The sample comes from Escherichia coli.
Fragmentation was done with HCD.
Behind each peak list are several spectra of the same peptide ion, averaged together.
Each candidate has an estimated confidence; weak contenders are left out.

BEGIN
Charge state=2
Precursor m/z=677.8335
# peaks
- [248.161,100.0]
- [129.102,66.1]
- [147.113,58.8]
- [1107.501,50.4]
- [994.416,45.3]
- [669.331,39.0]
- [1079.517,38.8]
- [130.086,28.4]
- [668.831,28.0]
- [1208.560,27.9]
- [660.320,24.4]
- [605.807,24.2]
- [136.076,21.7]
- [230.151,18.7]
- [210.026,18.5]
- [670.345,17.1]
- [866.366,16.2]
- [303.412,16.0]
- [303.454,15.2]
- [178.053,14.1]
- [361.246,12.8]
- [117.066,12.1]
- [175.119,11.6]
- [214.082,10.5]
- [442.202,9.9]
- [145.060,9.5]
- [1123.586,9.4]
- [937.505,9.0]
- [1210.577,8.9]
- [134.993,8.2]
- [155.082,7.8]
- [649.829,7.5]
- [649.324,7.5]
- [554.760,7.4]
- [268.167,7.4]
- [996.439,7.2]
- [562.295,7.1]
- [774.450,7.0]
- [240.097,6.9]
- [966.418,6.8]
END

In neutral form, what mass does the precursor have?
In daltons, 1353.652, from (m/z − 1.00728) × 2.

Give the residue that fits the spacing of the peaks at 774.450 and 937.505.
The gap is 163.055, which matches tyrosine (Y), residue mass 163.063.

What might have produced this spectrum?
GSSGEYREQITK
Reliability: 99%

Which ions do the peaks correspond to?
147.113 -> y1, 248.161 -> y2, 361.246 -> y3, 774.450 -> y6, 937.505 -> y7, 1123.586 -> y9, 562.295 -> y9 2+, 605.807 -> y10 2+, 649.324 -> y11 2+, 145.060 -> b2, 866.366 -> b8, 994.416 -> b9, 1107.501 -> b10, 1208.560 -> b11, 129.102 -> y1-H2O, 130.086 -> y1-NH3, 230.151 -> y2-H2O, 214.082 -> b3-H2O, 117.066 -> a2, 966.418 -> a9, 1079.517 -> a10, 668.831 -> precursor-H2O 2+, 669.331 -> precursor-NH3 2+, 136.076 -> Y immonium, 649.829 -> y11 2+ iso1

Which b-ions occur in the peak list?
b2, b8, b9, b10 and b11.

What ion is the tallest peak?
What appears at m/z 248.161 is y2, namely the last 2 residues (TK), charge 1+.

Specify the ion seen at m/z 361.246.
The ion y3 accounts for m/z 361.246: the last 3 residues (ITK), charge 1+.

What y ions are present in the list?
y1, y2, y3, y6, y7, y9, y10 and y11.